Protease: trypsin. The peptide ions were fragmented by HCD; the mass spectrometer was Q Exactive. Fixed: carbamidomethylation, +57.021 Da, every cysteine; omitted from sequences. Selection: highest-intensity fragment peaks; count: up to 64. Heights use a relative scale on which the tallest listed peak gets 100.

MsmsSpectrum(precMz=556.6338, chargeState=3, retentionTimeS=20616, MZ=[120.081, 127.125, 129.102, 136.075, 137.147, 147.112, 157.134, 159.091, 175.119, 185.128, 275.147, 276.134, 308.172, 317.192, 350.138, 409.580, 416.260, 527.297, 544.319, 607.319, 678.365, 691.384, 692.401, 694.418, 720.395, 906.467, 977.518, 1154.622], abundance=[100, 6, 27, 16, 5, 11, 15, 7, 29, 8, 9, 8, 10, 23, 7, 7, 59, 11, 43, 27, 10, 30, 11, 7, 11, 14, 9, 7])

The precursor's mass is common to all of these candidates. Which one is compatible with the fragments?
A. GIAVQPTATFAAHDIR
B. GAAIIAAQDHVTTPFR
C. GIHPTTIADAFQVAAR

C (GIHPTTIADAFQVAAR).

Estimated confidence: confident, 99%
Interpreted peaks: 175.119 (y1), 317.192 (y3), 416.260 (y4), 544.319 (y5), 691.384 (y6), 308.172 (b3), 607.319 (b6), 906.467 (b9), 527.297 (y5-NH3), 157.134 (int(IA-CO)), 185.128 (int(IA)), 276.134 (int(FQ)), 120.081 (imm F)